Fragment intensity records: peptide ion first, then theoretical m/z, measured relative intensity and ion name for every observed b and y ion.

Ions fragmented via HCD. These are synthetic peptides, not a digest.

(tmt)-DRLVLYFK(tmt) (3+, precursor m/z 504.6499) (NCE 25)
251.15 24 b2^2
262.18 9 y2^2
307.69 12 b3^2
343.71 15 y3^2
345.20 12 b1
357.23 24 b4^2
376.28 52 y1
413.77 46 b5^2
495.30 56 b6^2
501.30 4 b2
523.34 100 y2
568.84 21 b7^2
584.38 26 y7^2
686.41 73 y3
713.45 8 b4
799.49 24 y4
826.53 7 b5
898.56 6 y5
1011.64 6 y6

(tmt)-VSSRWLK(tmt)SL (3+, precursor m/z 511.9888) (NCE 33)
132.10 14 y1
219.13 36 y2
329.24 21 b1
330.21 100 b4^2
416.27 14 b2
423.25 7 b5^2
503.30 21 b3
576.39 86 y3
603.36 50 y8^2
875.56 29 y5

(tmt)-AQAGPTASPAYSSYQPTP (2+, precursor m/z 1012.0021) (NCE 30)
116.07 18 y1
217.12 16 y2
301.21 4 b1
314.17 70 y3
429.27 9 b2
442.23 9 y4
500.30 13 b3
557.32 12 b4
755.42 14 b6
826.46 49 b7
913.49 100 b8
1081.58 31 b10
1244.65 25 b11
1331.68 11 b12
1418.71 15 b13
1581.77 13 b14
1709.83 28 b15

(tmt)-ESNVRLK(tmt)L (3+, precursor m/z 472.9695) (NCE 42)
132.10 11 y1
359.21 38 b1
379.78 4 y4^2
408.23 23 b5^2
429.31 5 y5^2
446.24 39 b2
486.33 2 y6^2
489.36 69 y2
529.85 26 y7^2
560.29 100 b3
602.44 40 y3
659.36 23 b4
815.46 2 b5
928.54 6 b6

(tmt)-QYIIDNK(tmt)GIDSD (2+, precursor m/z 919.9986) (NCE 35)
358.23 100 b1
521.29 94 b2
634.38 52 b3
667.40 18 b7^2
695.91 34 b8^2
747.46 35 b4
809.96 93 b10^2
853.48 26 b11^2
862.49 93 b5
863.47 41 y6
976.53 14 b6
977.51 70 y7
1092.54 26 y8
1205.62 31 y9
1481.77 15 y11

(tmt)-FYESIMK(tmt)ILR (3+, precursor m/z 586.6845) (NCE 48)
175.12 100 y1
288.20 16 y2
377.24 69 b1
401.29 9 y3
540.30 44 b2
545.35 3 y7^2
669.34 69 b3
679.38 6 b7^2
691.41 3 y9^2
756.38 69 b4
758.54 3 y4
869.46 22 b5
889.59 6 y5
1000.50 12 b6
1002.67 3 y6
1089.70 6 y7
1218.74 6 y8
1381.81 6 y9

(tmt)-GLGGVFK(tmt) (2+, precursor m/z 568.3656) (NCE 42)
287.19 100 b1
376.28 5 y1
400.28 53 b2
457.30 39 b3
514.32 53 b4
622.41 15 y3
679.43 37 y4
736.46 74 y5
849.54 26 y6

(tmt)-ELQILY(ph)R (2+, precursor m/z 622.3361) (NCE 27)
175.12 100 y1
359.21 89 b1
418.15 29 y2
472.30 60 b2
531.23 41 y3
600.36 92 b3
644.32 56 y4
713.44 76 b4
772.38 20 y5
826.52 76 b5
885.46 68 y6
1069.55 48 b6

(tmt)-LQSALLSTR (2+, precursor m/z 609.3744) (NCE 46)
175.12 70 y1
276.17 13 y2
343.25 36 b1
363.20 12 y3
471.31 33 b2
476.28 10 y4
558.34 61 b3
589.37 7 y5
629.38 100 b4
660.40 8 y6
742.47 49 b5
747.44 12 y7
855.55 6 b6
875.49 13 y8
942.58 2 b7

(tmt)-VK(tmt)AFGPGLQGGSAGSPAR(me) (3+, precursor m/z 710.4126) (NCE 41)
189.13 69 y1
260.17 2 y2
329.24 30 b1
343.75 30 b2^2
357.22 21 y3
379.27 46 b3^2
444.26 9 y4
452.80 49 b4^2
481.32 77 b5^2
501.28 22 y5
529.84 10 b6^2
558.35 100 b7^2
572.32 14 y6
584.81 2 y13^2
614.89 24 b8^2
659.35 9 y7
678.92 16 b9^2
686.50 16 b2
707.43 5 b10^2
716.37 14 y8
735.95 6 b11^2
757.53 13 b3
773.39 49 y9
779.46 6 b12^2
843.49 2 b14^2
887.01 1 b15^2
901.00 4 y17^2
901.45 21 y10
904.60 10 b4
961.62 13 b5
1014.53 4 y11
1071.55 7 y12
1115.70 6 b7
1168.61 8 y13
1225.63 9 y14
1228.78 3 b8
1372.70 4 y15
1443.73 4 y16